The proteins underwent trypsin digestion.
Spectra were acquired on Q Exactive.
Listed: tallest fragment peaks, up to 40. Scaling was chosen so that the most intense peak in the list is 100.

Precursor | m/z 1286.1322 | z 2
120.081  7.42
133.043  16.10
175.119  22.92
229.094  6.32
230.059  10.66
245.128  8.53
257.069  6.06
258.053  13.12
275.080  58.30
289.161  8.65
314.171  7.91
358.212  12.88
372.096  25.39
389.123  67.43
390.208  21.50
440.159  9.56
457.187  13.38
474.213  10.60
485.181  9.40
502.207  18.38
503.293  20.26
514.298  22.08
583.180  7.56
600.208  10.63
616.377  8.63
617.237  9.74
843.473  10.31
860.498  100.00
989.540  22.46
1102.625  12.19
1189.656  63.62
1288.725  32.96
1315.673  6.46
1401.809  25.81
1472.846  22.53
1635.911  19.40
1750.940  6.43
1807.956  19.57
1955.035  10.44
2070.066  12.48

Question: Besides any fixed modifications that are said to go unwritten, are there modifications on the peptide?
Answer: Yes, this peptide has carbamidomethylation on C1.

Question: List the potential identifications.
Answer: C(cam)NNIDFGDYALVSLEPFLLTNR
Probability: 99%
Competing matches: none close

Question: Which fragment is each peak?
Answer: 120.081 -> F immonium | 133.043 -> a1 | 175.119 -> y1 | 229.094 -> int NN | 245.128 -> int PF | 257.069 -> b2-H2O | 258.053 -> b2-NH3 | 275.080 -> b2 | 289.161 -> y2 | 358.212 -> int PFL | 372.096 -> b3-NH3 | 389.123 -> b3 | 390.208 -> y3 | 474.213 -> a4 | 485.181 -> b4-NH3 | 502.207 -> b4 | 503.293 -> y4 | 600.208 -> b5-NH3 | 616.377 -> y5 | 617.237 -> b5 | 843.473 -> y7-NH3 | 860.498 -> y7 | 989.540 -> y8 | 1102.625 -> y9 | 1189.656 -> y10 | 1288.725 -> y11 | 1401.809 -> y12 | 1472.846 -> y13 | 1635.911 -> y14 | 1750.940 -> y15 | 1807.956 -> y16 | 1955.035 -> y17 | 2070.066 -> y18

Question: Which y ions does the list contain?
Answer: y1, y2, y3, y4, y5, y7, y8, y9, y10, y11, y12, y13, y14, y15, y16, y17 and y18.

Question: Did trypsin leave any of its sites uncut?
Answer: No, none.